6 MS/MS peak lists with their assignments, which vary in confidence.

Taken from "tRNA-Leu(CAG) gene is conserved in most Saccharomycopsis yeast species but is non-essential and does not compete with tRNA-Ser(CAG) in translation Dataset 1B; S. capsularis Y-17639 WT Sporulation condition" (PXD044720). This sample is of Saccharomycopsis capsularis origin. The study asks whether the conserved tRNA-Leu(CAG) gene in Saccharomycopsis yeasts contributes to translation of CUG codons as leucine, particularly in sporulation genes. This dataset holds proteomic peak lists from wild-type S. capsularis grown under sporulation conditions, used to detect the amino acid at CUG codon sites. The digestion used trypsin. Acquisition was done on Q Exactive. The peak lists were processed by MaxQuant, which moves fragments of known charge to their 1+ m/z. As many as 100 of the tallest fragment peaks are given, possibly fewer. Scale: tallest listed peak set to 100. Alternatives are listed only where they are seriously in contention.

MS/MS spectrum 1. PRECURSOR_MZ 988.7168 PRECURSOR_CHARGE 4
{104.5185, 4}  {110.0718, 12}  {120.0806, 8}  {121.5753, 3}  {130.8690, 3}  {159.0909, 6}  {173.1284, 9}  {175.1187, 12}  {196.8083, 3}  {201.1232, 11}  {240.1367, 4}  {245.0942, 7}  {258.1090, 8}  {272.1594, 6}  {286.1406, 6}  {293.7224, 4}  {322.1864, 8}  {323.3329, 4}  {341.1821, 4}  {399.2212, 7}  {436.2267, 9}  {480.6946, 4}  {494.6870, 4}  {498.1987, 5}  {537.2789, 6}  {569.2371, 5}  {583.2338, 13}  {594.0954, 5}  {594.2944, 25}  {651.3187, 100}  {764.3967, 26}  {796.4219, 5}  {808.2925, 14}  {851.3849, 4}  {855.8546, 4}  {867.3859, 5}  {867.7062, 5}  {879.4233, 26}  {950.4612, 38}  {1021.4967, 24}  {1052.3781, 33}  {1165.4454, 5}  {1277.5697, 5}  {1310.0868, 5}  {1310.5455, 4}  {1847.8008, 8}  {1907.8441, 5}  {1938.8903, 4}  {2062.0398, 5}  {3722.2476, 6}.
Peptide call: SESHDYMPMIPSFITHIPDGSETGLSLAGDLGGTNFR via the M+2 peak [uncertain, 60%]
Interpreted peaks: y1 = 175.1187 | y2 = 322.1864 | y3 = 436.2267 | y4 = 537.2789 | y5 = 594.2944 | y6 = 651.3187 | y7 = 764.3967 | y8 = 879.4233 | internal LS-28 = 173.1284 | internal LS = 201.1232 | internal TGL = 272.1594 | internal GDL = 286.1406 | immonium H = 110.0718 | immonium F = 120.0806

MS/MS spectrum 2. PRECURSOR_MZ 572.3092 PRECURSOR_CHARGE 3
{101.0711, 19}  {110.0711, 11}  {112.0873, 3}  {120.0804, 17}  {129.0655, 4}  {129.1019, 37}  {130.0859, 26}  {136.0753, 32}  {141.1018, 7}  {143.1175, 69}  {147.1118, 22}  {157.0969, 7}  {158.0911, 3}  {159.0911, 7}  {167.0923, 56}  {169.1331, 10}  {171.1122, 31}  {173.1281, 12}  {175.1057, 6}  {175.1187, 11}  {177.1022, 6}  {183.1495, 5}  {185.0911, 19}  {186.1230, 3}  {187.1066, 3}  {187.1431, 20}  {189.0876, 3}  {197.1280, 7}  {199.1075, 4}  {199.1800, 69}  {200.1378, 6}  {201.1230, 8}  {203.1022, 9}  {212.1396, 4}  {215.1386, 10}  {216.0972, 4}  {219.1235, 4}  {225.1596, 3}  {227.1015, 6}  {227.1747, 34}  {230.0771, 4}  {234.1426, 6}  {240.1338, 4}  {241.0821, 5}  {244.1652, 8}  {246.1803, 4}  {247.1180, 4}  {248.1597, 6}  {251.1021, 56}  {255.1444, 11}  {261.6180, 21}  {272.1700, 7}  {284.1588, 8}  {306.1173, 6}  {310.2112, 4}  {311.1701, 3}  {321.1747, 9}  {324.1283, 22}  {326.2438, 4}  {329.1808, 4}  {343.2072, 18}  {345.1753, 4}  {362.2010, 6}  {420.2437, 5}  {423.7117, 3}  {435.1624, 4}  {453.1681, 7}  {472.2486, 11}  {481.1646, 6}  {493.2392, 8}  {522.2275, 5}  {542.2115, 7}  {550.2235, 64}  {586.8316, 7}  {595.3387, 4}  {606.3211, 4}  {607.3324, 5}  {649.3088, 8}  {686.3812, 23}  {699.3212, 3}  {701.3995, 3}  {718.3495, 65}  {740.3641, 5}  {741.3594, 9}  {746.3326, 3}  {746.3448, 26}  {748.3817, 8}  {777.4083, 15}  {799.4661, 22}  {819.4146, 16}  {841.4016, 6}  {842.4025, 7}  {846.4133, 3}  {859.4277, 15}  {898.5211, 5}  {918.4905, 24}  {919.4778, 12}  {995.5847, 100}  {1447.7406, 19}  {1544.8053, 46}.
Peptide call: VAPEEH[+57.0215]PVLLTEAPR [favoured, 70%]
Interpreted peaks: y1 = 175.1187 | y2 = 272.1700 | y3 = 343.2072 | y4 = 472.2486 | y6 = 686.3812 | y7 = 799.4661 | y8 = 898.5211 | y9 = 995.5847 | y10^2 = 595.3387 | y12 = 1447.7406 | y13 = 1544.8053 | b2 = 171.1122 | y1-17 = 158.0911 | y2-17 = 255.1444 | y10-17^2 = 586.8316 | a2 = 143.1175 | internal PVL = 310.2112 | internal VLL = 326.2438 | internal EEH[+57.0215]-18 = 435.1624 | internal EEH[+57.0215] = 453.1681 | internal PEEH[+57.0215] = 550.2235 | internal PEEH[+57.0215]PV = 746.3448 | immonium H = 110.0711 | immonium R-17 = 112.0873

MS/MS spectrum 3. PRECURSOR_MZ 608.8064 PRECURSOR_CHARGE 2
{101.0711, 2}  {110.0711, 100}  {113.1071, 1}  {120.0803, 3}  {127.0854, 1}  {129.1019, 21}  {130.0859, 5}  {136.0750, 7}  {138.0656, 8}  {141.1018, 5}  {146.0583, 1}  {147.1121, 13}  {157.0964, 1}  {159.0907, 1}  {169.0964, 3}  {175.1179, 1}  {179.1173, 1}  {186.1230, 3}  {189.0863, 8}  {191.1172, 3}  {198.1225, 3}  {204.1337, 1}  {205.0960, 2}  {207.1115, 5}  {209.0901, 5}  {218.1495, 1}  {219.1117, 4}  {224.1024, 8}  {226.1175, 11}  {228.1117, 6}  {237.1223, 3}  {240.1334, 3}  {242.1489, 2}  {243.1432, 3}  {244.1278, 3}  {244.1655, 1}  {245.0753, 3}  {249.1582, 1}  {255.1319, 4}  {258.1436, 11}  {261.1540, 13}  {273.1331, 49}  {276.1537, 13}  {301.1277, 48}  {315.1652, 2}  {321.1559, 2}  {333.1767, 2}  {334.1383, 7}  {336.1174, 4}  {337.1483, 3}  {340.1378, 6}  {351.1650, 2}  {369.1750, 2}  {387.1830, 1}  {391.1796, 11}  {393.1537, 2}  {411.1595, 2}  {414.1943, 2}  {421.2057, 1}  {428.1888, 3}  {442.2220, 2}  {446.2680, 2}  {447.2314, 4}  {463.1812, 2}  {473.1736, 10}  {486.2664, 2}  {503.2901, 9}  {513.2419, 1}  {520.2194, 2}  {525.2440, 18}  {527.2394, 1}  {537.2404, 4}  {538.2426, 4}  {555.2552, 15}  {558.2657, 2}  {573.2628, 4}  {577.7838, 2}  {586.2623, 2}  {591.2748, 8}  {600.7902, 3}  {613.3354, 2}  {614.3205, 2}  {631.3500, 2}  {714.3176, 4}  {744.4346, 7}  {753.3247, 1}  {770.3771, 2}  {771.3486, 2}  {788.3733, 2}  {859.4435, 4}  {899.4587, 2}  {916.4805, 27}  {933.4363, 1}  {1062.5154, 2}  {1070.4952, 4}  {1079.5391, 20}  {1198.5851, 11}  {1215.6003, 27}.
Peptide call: HYGDLQGK[+57.0215]NK [probable, 90%]
Interpreted peaks: y1 = 147.1121 | y2 = 261.1540 | y3 = 446.2680 | y4 = 503.2901 | y5 = 631.3500 | y6 = 744.4346 | y8 = 916.4805 | y9 = 1079.5391 | b2 = 301.1277 | b4 = 473.1736 | b5 = 586.2623 | b6 = 714.3176 | b9 = 1070.4952 | y1-18 = 129.1019 | y1-17 = 130.0859 | y2-18 = 243.1432 | y2-17 = 244.1278 | y4-17 = 486.2664 | y5-17 = 614.3205 | y8-17 = 899.4587 | y9-17 = 1062.5154 | b3-18 = 340.1378 | b7-18 = 753.3247 | b9-17^2 = 527.2394 | a2 = 273.1331 | a5 = 558.2657 | internal LQ = 242.1489 | internal YGD = 336.1174 | internal GDLQ = 414.1943 | immonium Q = 101.0711 | immonium H = 110.0711 | immonium Y = 136.0750

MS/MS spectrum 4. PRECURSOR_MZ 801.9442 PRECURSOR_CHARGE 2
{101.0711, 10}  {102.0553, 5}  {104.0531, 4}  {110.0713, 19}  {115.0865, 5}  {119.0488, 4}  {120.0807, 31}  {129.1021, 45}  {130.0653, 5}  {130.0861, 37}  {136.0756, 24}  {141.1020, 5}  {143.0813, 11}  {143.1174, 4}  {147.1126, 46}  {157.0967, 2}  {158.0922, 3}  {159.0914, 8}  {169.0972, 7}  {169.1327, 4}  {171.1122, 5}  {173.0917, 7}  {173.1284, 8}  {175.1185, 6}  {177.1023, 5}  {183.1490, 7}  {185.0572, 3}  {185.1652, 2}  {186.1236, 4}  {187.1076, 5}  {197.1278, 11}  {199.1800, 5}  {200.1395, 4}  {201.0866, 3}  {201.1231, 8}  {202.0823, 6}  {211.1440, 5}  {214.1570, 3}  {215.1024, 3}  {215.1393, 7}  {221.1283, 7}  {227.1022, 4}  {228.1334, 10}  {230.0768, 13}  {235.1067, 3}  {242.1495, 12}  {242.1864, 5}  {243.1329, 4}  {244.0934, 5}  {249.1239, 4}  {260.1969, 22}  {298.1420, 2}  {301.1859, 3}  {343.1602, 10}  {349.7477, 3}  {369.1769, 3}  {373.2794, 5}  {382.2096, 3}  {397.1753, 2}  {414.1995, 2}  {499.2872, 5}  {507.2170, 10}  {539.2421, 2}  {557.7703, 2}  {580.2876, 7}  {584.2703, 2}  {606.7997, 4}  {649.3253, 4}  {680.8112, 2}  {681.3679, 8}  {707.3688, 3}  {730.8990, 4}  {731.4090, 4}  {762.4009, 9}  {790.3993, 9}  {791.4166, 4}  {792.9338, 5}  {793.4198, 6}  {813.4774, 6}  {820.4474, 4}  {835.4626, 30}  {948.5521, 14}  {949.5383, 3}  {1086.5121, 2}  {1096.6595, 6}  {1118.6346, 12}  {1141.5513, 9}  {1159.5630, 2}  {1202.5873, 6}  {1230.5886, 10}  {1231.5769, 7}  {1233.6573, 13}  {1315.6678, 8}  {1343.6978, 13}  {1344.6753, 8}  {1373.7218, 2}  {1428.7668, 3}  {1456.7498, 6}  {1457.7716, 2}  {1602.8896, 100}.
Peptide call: AAVQDGILPGGGTALLK with a sodium ion in place of a proton (+21.982 Da) (unlocalised) [probable, 90%]
Interpreted peaks: y1 = 147.1126 | y2 = 260.1969 | y3 = 373.2794 | y9 = 813.4774 | y12 = 1096.6595 | y13 = 1233.6573 | y14^2 = 681.3679 | y15^2 = 730.8990 | b2 = 143.0813 | b3 = 242.1495 | b5 = 507.2170 | b8 = 790.3993 | b13 = 1159.5630 | b14 = 1230.5886 | b15 = 1343.6978 | b16 = 1456.7498 | y1-18 = 129.1021 | y1-17 = 130.0861 | y2-18 = 242.1864 | b13-18 = 1141.5513 | a2 = 115.0865 | a3 = 214.1570 | a16 = 1428.7668 | precursor-18^2 = 792.9338 | precursor-17^2 = 793.4198 | immonium Q = 101.0711

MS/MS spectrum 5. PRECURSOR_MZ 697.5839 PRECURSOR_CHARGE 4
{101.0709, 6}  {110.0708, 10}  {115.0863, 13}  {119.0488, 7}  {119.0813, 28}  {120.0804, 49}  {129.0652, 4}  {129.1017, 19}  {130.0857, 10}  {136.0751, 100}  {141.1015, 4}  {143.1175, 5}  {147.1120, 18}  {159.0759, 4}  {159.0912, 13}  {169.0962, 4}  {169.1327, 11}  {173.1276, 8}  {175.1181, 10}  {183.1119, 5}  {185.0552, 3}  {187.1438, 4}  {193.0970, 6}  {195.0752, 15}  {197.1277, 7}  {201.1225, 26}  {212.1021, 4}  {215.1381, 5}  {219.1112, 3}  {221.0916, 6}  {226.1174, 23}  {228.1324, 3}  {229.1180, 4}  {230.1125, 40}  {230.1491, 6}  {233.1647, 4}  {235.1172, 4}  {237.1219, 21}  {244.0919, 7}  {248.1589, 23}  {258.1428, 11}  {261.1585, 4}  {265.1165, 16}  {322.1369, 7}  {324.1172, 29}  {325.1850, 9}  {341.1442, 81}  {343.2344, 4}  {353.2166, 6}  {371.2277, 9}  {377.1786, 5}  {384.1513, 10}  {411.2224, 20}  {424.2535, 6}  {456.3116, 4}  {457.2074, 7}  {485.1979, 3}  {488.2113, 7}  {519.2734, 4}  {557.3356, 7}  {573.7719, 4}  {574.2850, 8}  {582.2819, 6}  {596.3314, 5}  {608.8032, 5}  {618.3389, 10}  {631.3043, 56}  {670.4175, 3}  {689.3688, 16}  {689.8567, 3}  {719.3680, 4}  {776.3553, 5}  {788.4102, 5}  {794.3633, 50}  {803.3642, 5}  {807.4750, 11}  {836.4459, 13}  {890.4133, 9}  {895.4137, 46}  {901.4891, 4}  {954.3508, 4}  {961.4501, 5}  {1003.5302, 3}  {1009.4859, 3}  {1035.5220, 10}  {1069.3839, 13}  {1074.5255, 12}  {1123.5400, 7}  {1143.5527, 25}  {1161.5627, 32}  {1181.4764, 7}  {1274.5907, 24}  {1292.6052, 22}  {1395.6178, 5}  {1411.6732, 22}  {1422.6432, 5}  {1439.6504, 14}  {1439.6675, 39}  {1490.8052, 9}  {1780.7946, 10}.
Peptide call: TQFFDK[+57.0215]HLSMFPQDLTYGYYTK [uncertain, 55%]; or TQFFDKH[+57.0215]LSMFPQDLTYGYYTK [outside chance, 10%]; or TQFFD[+57.0215]KHLSMFPQDLTYGYYTK [outside chance, 5%]
The site of the modification is ambiguous.
Interpreted peaks (first sequence): y1 = 147.1120 | y2 = 248.1589 | y3 = 411.2224 | y4 = 574.2850 | y5 = 631.3043 | y6 = 794.3633 | y7 = 895.4137 | b2 = 230.1125 | b3 = 377.1786 | b7 = 961.4501 | b8 = 1074.5255 | b9 = 1161.5627 | b10 = 1292.6052 | b11 = 1439.6675 | b14^2 = 890.4133 | y1-18 = 129.1017 | y1-17 = 130.0857 | y2-18 = 230.1491 | y6-18 = 776.3553 | b2-18 = 212.1021 | b9-18 = 1143.5527 | b10-18 = 1274.5907 | b11-17 = 1422.6432 | a11 = 1411.6732 | internal LS-28 = 173.1276 | internal LS-18 = 183.1119 | internal LT-28 = 187.1438 | internal YG-28 = 193.0970 | internal LT-18 = 197.1277 | internal LS = 201.1225 | internal LT = 215.1381 | internal YG = 221.0916 | internal PQ = 226.1174 | internal DL = 229.1180 | internal TY-28 = 237.1219 | internal QD = 244.0919 | internal TY = 265.1165 | internal TYG = 322.1369 | internal PQD = 341.1442 | internal YGY = 384.1513 | internal TYGY = 485.1979 | internal FPQD = 488.2113 | immonium Q = 101.0709 | immonium H = 110.0708 | immonium F = 120.0804 | immonium Y = 136.0751

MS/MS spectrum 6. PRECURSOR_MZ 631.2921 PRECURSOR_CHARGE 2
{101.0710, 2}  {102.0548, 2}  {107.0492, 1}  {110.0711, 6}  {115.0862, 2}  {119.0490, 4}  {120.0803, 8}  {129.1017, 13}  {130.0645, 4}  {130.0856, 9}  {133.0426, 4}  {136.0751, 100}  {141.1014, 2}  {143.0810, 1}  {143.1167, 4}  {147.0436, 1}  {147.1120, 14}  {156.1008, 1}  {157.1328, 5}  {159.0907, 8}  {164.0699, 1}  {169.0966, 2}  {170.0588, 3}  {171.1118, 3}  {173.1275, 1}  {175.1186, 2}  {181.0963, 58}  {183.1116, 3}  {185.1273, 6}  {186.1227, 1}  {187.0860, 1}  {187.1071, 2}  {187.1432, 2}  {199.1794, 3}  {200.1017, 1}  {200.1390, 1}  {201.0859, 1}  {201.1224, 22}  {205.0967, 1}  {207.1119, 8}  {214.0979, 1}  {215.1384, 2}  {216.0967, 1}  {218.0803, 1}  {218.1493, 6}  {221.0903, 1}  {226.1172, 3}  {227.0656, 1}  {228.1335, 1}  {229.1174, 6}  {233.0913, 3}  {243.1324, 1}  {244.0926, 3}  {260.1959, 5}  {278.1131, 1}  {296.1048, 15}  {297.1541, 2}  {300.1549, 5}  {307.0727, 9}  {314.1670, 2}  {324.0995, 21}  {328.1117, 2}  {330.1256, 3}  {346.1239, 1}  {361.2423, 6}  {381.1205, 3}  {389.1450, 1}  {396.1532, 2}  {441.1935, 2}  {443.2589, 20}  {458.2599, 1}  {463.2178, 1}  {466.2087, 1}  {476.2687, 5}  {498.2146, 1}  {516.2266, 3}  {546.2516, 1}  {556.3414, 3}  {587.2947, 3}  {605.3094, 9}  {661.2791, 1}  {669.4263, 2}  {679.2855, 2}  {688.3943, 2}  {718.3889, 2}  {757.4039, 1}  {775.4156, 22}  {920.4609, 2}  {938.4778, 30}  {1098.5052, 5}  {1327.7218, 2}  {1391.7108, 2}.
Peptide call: no peptide assigned